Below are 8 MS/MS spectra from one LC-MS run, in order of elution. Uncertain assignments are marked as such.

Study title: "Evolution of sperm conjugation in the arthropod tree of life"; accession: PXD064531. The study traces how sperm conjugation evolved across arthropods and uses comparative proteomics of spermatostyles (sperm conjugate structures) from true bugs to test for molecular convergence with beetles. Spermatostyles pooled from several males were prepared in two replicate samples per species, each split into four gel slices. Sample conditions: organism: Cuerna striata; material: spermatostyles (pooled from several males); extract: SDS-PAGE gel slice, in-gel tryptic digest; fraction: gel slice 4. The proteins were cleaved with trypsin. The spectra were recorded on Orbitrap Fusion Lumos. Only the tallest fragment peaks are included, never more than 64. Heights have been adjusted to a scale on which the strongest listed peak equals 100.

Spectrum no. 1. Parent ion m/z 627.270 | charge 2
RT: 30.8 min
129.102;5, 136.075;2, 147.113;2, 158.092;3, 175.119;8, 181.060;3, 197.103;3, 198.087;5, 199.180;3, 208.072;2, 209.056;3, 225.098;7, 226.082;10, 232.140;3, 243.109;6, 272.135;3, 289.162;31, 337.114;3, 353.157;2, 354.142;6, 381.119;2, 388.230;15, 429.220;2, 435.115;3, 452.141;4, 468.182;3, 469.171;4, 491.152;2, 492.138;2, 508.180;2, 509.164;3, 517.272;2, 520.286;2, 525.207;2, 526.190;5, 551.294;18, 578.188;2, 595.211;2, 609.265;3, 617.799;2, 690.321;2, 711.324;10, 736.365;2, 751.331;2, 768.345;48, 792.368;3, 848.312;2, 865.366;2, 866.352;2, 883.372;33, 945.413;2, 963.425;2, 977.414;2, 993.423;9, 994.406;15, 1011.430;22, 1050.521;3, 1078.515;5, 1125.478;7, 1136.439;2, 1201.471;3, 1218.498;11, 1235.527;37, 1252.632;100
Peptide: QNQDGC(cam)YVGGR
Confidence in the match: 0.99
Ion assignments:
Imm-Y 136.075
y1-NH3 158.092
y1 175.119
b2-H2O 225.098
b2-NH3 226.082
y2 232.140
b2 243.109
y3-NH3 272.135
y3 289.162
b3-H2O 353.157
b3-NH3 354.142
int. GC(cam)Y 381.119
y4 388.230
b4-H2O 468.182
b4-NH3 469.171
b5-H2O 525.207
b5-NH3 526.190
y5 551.294
y6 711.324
y7 768.345
y8-H2O 865.366
y8-NH3 866.352
y8 883.372
y9-H2O 993.423
y9-NH3 994.406
y9 1011.430
y10 1125.478

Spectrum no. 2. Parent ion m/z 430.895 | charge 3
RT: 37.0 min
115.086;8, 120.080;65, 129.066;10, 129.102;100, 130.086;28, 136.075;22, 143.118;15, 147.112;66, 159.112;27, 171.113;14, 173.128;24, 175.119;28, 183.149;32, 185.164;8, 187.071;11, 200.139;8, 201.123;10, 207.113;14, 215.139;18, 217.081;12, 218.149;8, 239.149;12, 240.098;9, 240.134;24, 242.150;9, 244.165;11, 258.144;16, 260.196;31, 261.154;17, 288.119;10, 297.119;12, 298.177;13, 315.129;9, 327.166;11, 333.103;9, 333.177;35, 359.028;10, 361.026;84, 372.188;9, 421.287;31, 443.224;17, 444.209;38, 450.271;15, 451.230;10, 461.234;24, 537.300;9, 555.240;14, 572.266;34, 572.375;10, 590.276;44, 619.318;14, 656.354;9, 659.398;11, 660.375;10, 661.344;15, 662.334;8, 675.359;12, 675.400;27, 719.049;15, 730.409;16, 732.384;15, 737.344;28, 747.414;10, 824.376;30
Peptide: QKPISFEQGEK
Confidence in the match: 0.99
Ion assignments:
b2-H2O²⁺ 120.080
y1-H2O 129.102
y1-NH3 130.086
y1 147.112
b2-H2O 239.149
b2-NH3 240.134
y2-H2O 258.144
int. EQG-H2O 297.119
int. PIS 298.177
int. EQG 315.129
y3 333.177
y4-H2O 443.224
y4-NH3 444.209
b4-NH3 450.271
y4 461.234
b5-NH3 537.300
y5-H2O 572.266
y5 590.276
y6 737.344
y7 824.376

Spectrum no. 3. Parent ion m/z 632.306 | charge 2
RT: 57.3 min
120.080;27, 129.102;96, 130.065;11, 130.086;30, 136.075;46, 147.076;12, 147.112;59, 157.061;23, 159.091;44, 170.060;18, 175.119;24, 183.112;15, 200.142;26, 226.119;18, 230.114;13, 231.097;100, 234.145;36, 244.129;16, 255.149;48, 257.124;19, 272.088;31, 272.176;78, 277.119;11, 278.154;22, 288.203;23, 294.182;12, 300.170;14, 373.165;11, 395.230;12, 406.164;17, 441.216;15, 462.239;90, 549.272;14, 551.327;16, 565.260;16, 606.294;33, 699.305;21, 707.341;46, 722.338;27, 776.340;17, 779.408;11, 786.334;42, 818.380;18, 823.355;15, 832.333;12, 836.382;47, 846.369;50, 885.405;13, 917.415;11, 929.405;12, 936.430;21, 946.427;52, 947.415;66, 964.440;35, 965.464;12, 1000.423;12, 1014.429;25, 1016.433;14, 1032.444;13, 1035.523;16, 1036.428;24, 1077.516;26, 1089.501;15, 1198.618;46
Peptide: WLQETGSPMSK
Confidence in the match: 0.99
Ion assignments:
y1-H2O 129.102
y1-NH3 130.086
y1 147.112
Imm-W 159.091
y2 234.145
a2 272.176
b2 300.170
y4 462.239
y5 549.272
y6 606.294
y7 707.341
y8-H2O 818.380
y8 836.382
y9-H2O 946.427
y9-NH3 947.415
y9 964.440
y10 1077.516

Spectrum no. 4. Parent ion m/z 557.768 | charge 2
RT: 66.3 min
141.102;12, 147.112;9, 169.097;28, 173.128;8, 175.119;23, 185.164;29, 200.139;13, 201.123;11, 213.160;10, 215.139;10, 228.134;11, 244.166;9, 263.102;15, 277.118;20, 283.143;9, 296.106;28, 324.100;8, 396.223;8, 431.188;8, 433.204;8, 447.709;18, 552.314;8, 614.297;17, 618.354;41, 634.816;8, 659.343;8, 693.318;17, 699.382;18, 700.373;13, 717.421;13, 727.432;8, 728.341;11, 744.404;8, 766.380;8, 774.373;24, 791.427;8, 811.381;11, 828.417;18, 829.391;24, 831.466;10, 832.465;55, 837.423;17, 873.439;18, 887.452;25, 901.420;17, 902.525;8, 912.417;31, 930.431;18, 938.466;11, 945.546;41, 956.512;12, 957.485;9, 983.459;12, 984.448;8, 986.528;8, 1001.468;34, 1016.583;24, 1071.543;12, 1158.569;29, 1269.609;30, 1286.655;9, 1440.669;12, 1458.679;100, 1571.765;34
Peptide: C(cam)YLDVGLM(ox)K
Confidence in the match: 0.80
Ion assignments:
y1 147.112
y2-NH3 277.118
a2 296.106
b2 324.100
y7²⁺ 396.223
y7-CH4SO 727.432
y7 791.427
Another precursor seems to contribute: VLGDQSDKEFTIYR [z=3] - y1 175.119, b2 213.160, y4 552.314, y5 699.382, y8 1071.543, y12 1458.679, y13 1571.765

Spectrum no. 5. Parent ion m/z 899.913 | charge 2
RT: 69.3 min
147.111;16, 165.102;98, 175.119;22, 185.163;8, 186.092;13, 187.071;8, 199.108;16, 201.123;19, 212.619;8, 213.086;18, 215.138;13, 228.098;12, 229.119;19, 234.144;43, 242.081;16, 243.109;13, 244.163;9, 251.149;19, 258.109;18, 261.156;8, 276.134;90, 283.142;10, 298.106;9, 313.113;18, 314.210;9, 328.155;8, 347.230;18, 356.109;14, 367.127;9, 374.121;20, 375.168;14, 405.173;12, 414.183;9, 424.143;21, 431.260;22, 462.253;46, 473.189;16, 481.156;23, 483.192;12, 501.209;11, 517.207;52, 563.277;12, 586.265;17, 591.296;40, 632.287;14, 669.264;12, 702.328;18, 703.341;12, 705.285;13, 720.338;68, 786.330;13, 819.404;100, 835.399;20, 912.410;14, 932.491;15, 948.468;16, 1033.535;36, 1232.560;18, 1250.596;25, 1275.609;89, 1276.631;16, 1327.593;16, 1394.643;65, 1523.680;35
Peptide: FQEGSGC(cam)TIVEEDLSK
Confidence in the match: 0.99
Ion assignments:
y1 147.111
int. EG 187.071
int. LS 201.123
int. TI 215.138
int. VE 229.119
y2 234.144
int. QE 258.109
b2 276.134
y3 347.230
int. C(cam)TI 375.168
b3 405.173
y4 462.253
int. VEED 473.189
y5 591.296
y6-H2O 702.328
y6 720.338
y7 819.404
y8 932.491
y9 1033.535
y11 1250.596
y13 1394.643
y14 1523.680

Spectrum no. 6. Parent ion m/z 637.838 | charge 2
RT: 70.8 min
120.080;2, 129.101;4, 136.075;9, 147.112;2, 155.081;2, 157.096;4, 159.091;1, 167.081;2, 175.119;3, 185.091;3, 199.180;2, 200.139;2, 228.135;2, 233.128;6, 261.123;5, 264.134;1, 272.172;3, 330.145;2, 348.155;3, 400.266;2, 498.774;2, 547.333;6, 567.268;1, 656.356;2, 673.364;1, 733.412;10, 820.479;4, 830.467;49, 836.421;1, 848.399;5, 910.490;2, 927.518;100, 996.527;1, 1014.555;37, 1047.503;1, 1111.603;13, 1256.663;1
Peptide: YPSPPWFKPR
Confidence in the match: 0.99
Ion assignments:
Imm-F 120.080
Imm-Y 136.075
int. PS-CO 157.096
Imm-W 159.091
int. PS-H2O 167.081
y1 175.119
int. PS 185.091
a2 233.128
b2 261.123
y2 272.172
b3-H2O 330.145
b3 348.155
y3 400.266
y8-H2O²⁺ 498.774
y4 547.333
int. PPWFK 656.356
y5 733.412
y6 830.467
y7-NH3 910.490
y7 927.518
y8 1014.555
y9 1111.603

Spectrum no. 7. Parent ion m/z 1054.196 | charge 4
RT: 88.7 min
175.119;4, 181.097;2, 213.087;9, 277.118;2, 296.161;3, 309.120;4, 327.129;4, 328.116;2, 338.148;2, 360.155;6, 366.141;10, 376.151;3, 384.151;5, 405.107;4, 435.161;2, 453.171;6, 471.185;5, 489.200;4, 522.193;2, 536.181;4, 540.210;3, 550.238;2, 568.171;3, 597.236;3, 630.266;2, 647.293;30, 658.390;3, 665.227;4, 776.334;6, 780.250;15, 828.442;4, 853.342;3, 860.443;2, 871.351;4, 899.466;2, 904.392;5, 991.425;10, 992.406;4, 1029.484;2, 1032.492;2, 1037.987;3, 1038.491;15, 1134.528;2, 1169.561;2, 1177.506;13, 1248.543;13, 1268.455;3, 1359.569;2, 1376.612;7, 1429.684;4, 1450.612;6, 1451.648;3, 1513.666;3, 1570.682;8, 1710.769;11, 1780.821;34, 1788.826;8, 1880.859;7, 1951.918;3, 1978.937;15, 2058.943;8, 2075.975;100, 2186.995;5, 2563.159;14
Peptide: (pyro)-QGGTGSSGQQPDYC(cam)EDPDFEPPTPLGHQAWSQEPGGTC(cam)R
Confidence in the match: 0.90
Ion assignments:
y1 175.119
int. PD 213.087
int. FE 277.118
int. PPT 296.161
b4-H2O 309.120
b4 327.129
int. DPD 328.116
int. PDF 360.155
b5-H2O 366.141
int. PDY 376.151
b5 384.151
int. C(cam)ED 405.107
b6-H2O 453.171
b6 471.185
int. PDFE 489.200
int. PDYC(cam) 536.181
b7-H2O 540.210
y5 550.238
int. DYC(cam)E 568.171
y6-NH3 630.266
y6 647.293
int. PDYC(cam)E 665.227
y7 776.334
int. PDYC(cam)ED 780.250
b10-H2O 853.342
b10 871.351
y8 904.392
y9 991.425
y19-H2O²⁺ 1029.484
y19²⁺ 1038.491
y10 1177.506
y11 1248.543
y12-NH3 1359.569
y12 1376.612
y13 1513.666
y14 1570.682
y16 1780.821
y18 1978.937
y19-NH3 2058.943
y19 2075.975
y20-H2O 2186.995

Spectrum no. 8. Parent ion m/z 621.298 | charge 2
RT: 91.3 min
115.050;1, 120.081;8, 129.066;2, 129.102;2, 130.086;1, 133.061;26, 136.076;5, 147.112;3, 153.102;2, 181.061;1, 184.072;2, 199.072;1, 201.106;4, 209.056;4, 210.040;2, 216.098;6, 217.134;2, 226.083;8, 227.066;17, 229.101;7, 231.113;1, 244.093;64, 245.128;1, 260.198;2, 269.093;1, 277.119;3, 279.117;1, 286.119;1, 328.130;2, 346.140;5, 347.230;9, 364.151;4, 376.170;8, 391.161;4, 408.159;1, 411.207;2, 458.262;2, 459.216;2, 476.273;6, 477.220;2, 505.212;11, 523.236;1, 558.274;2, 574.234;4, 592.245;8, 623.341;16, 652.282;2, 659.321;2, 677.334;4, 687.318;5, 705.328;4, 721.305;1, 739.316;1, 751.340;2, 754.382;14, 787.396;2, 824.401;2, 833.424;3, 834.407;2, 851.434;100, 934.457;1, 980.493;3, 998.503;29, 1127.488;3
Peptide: DQFPMFESLK
Confidence in the match: 0.99
Ion assignments:
Imm-F 120.081
y1-H2O 129.102
y1-NH3 130.086
y1 147.112
int. PM-CO 201.106
a2 216.098
int. FP-CO 217.134
b2-H2O 226.083
b2-NH3 227.066
int. PM 229.101
b2 244.093
int. FP 245.128
y2 260.198
int. FE 277.119
int. MF 279.117
int. FES-H2O 346.140
y3 347.230
int. FES 364.151
int. FPM 376.170
b3 391.161
int. MFE 408.159
y4-H2O 458.262
y4 476.273
int. PMFE 505.212
int. FPMF 523.236
int. PMFES 592.245
y5 623.341
int. PMFESL 705.328
y6 754.382
y7-H2O 833.424
y7-NH3 834.407
y7 851.434
y8-H2O 980.493
y8 998.503